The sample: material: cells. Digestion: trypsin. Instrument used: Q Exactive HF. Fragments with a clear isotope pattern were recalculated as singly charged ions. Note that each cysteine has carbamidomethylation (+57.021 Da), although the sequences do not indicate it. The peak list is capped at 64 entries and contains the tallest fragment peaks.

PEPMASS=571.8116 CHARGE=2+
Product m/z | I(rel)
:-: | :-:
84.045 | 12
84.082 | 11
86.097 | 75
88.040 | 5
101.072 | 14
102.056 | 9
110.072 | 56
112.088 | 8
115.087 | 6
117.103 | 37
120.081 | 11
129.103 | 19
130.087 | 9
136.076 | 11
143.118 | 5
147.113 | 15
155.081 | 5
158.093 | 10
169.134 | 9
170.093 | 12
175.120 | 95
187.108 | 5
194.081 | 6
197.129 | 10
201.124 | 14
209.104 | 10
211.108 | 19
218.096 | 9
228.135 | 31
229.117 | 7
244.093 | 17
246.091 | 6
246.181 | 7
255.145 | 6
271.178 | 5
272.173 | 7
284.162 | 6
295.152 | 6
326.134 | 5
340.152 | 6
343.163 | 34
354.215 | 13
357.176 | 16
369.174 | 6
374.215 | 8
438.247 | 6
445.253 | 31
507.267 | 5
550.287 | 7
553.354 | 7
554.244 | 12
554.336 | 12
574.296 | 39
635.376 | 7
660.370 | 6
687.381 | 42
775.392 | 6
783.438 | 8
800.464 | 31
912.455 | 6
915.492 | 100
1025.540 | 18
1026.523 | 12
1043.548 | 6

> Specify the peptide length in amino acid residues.
10 residues long.

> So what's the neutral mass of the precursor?
Evaluating 2 × (m/z − 1.00728) gives 1141.609 Da.

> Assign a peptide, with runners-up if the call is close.
- VQDLLEAAQR	confident

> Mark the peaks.
immonium E-H2O	84.045
immonium L/I	86.097
immonium D	88.040
immonium Q	101.072
immonium E	102.056
immonium R-NH3	112.088
y1-NH3	158.093
y1	175.120
internal-DL-CO	201.124
b2-NH3	211.108
b2	228.135
internal-DL	229.117
internal-QD	244.093
b3-NH3	326.134
b3	343.163
internal-QDL	357.176
y3	374.215
y4	445.253
y5	574.296
y6	687.381
y7-NH3	783.438
y7	800.464
y8	915.492
y9-H2O	1025.540
y9-NH3	1026.523
y9	1043.548

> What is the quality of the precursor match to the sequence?
The mass error is -0.4 ppm, as the calculated m/z is 571.8118.

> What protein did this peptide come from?
1-acyl-sn-glycerol-3-phosphate acyltransferase (plsC5, A0ABY3ZAX2), residues 198 to 207.

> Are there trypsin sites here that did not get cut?
No.